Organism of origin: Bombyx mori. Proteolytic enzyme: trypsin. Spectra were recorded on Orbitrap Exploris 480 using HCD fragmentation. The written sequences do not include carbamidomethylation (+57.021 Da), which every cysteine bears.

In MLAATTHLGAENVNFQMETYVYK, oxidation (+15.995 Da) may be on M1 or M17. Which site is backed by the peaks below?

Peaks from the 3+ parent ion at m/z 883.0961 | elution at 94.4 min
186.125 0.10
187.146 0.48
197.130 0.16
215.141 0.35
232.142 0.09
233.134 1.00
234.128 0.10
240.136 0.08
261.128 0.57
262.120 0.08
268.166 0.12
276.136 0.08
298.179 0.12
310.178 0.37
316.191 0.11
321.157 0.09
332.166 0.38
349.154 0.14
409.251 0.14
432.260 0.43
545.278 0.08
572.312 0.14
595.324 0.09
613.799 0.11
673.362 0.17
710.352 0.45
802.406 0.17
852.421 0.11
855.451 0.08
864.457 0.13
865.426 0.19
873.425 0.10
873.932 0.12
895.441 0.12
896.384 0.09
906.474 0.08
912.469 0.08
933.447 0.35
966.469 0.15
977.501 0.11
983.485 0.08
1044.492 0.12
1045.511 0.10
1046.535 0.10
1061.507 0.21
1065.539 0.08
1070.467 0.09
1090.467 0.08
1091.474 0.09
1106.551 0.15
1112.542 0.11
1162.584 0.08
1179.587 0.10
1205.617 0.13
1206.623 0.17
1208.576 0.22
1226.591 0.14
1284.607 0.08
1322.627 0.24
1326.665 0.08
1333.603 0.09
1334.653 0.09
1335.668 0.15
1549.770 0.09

Answer: M1 (M(ox)LAATTHLGAENVNFQMETYVYK). A modification at M1 accounts for b2 at 261.128, b3 at 332.166 and y7 at 933.447, whereas one at M17 does not.

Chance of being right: 99%
Marked peaks: {"310.178": "y2", "409.251": "y3", "572.312": "y4", "673.362": "y5", "802.406": "y6", "933.447": "y7", "1061.507": "y8", "1208.576": "y9", "1322.627": "y10", "261.128": "b2", "332.166": "b3", "855.451": "b8", "912.469": "b9", "1112.542": "b11", "1226.591": "b12", "613.799": "b12 2+", "1044.492": "y8-NH3", "197.130": "b2-CH4SO", "268.166": "b3-CH4SO", "233.134": "a2", "262.120": "NF internal", "276.136": "FQ internal"}